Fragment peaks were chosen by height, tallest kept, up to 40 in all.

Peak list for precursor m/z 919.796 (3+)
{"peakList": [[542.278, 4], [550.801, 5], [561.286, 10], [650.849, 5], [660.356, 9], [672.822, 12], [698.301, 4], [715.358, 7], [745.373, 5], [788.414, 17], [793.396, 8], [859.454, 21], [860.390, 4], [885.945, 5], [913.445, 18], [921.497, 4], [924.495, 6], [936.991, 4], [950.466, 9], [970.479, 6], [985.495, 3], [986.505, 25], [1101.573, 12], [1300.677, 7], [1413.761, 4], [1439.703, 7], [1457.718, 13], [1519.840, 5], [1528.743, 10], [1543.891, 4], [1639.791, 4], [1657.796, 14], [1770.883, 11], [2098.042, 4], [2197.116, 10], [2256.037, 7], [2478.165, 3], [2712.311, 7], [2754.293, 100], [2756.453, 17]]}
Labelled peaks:
ion	m/z
y4	561.286
y5 +V	660.356
y6 +Q	788.414
y7 +A	859.454
y9 2+ +LQ	550.801
y11 +AE	1300.677
y11 2+	650.849
y12 +I	1413.761
b7	745.373
b8 +D	860.390
b12 2+	672.822
b13 +I	1457.718
b14 +A	1528.743
b15 +E	1657.796
b16 +L	1770.883
b16 2+	885.945
b18 2+ +QA	985.495
b19 +Q	2098.042
b20 +V	2197.116
y8-NH3	970.479
b10-H2O 2+	542.278
b13-H2O	1439.703
b15-H2O	1639.791
Assignment: KLDGETTDLQDQIAELQAQVDE[+57.0215]LK
Estimated confidence: 0.20
Next best: KLDGETTDLQDQIAELQAQVD[+57.0215]ELK [0.15]

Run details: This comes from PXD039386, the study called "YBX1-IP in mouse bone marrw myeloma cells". Sample source (organism): Mus musculus. Conditions of this sample: material: bone marrow myeloma cells; treatment: immunoprecipitation with anti-YBX1 antibody; extract: YBX1 immunoprecipitate, in-gel trypsin digest. The proteins underwent trypsin digestion. Fragmentation by CID; spectra measured on Q Exactive HF.